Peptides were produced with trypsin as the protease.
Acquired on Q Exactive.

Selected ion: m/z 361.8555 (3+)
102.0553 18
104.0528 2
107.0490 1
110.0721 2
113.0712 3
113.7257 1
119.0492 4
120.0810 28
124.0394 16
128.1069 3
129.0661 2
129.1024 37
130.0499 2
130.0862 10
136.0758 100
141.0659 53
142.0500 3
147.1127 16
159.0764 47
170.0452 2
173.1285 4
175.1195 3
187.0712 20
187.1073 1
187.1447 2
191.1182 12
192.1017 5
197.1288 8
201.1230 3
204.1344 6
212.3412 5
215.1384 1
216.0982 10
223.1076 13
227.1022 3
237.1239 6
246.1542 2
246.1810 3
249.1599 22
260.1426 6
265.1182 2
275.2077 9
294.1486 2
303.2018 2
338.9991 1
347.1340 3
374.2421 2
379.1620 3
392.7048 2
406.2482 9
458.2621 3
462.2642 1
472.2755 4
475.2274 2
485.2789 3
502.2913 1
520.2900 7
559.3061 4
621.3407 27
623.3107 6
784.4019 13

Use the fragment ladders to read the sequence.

For the precursor at m/z 361.8555 in charge state 3+, the neutral mass is 1082.545 Da.

y ladder (C-terminus first), start = water + proton (19.018):
y1 147.1127: +128.0949 = K
y2 275.2077: +128.0950 = K
y3 406.2482: +131.0405 = M
y4 520.2900: +114.0418 = N
y5 621.3407: +101.0507 = T
y6 784.4019: +163.0612 = Y
What is left from the last y ion to MH+: 299.15 = a gap consistent with L/I + W

Together the steps give {299.15}YTNMKK, with each open stretch written as its mass.

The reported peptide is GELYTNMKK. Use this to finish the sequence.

299.15: GEL, 299.148 by calculation
The peptide's calculated mass is 1082.543 Da.

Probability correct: 99%
What each peak is: 102.06 -> Imm-E, 104.05 -> Imm-M, 129.10 -> y1-H2O+, 130.09 -> y1-NH3+, 136.08 -> Imm-Y, 147.11 -> y1+, 159.08 -> a2+, 187.07 -> b2+, 216.10 -> TN internal, 237.12 -> YT-CO internal, 260.14 -> MK internal, 265.12 -> YT internal, 275.21 -> y2+, 379.16 -> YTN internal, 392.70 -> y6++, 406.25 -> y3+, 520.29 -> y4+, 621.34 -> y5+, 784.40 -> y6+